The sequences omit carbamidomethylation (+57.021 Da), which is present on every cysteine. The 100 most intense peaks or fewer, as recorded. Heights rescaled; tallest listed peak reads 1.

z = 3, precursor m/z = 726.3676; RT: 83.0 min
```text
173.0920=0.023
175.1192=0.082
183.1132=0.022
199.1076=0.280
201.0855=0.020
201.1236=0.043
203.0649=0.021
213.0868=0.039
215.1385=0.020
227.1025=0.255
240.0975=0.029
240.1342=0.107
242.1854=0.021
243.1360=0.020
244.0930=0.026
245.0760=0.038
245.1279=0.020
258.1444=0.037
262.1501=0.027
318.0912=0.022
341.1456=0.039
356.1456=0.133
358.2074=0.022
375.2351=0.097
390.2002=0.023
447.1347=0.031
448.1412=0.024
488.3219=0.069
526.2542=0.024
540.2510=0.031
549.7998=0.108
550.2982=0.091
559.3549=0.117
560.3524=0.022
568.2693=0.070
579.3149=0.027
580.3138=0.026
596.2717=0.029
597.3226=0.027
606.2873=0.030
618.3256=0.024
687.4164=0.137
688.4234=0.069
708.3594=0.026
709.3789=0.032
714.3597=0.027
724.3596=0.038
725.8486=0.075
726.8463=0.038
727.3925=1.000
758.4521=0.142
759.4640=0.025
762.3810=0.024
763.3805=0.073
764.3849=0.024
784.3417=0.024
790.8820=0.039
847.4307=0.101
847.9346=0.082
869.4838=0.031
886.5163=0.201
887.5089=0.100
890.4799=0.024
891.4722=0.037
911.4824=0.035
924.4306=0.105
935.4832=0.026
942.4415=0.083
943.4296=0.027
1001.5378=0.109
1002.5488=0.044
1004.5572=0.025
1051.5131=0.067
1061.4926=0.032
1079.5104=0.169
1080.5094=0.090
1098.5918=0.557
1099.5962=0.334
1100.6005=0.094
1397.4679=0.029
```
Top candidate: (+26)-EAEKLESEHPDQAQAILSR - 90%
Modified residues: an acetaldehyde adduct on the N-terminus; Precursor error: +2.3 ppm; Share of listed intensity explained: 68%; Measured neutral mass: 2176.081 Da; Residues whose order the peaks leave open: E1-A2, E6-E8
Identified fragments:
ion	m/z
y10	1098.5918
y10 M+1	1099.5962
a2	199.1076
b2	227.1025
y8	886.5163
b9	1079.5104
y7	758.4521
y6	687.4164
b3	356.1456
y5	559.3549
y9	1001.5378
y10^2	549.7998
int(EK-H2O)	240.1342
b8-H2O	924.4306
y15^2	847.4307
y3	375.2351
y10 M+2	1100.6005
y10^2 M+1	550.2982
b9 M+1	1080.5094
b8	942.4415
y15^2 M+1	847.9346
y1	175.1192
y4	488.3219
y6 M+1	688.4234
a9	1051.5131
y9 M+1	1002.5488
int(LS)	201.1236
y14^2	790.8820
int(PD)	213.0868
int(PDQ)	341.1456
int(EK)	258.1444
y16^2	911.4824
b9-H2O	1061.4926
b9^2	540.2510
y8-NH3	869.4838
b5	597.3226
y2	262.1501
b5-H2O	579.3149
int(DQ)	244.0930
b6-H2O	708.3594
y11^2	618.3256
int(AE-CO)	173.0920
y3-NH3	358.2074
int(LS-H2O)	183.1132
int(KL)	242.1854
y2-NH3	245.1279
int(AE)	201.0855
int(LE)	243.1360
int(LE-CO)	215.1385

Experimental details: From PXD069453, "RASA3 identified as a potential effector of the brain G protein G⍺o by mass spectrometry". The sample under study is from Mus musculus. Sample details: material: whole brain lysate immunoprecipitate; treatment: anti-Gαo IP, GTPγS; dose: 100 µM nucleotide; extract: gel plug in-gel tryptic digest. The protein sample was treated with trypsin for digestion. Recorded on Q Exactive Plus.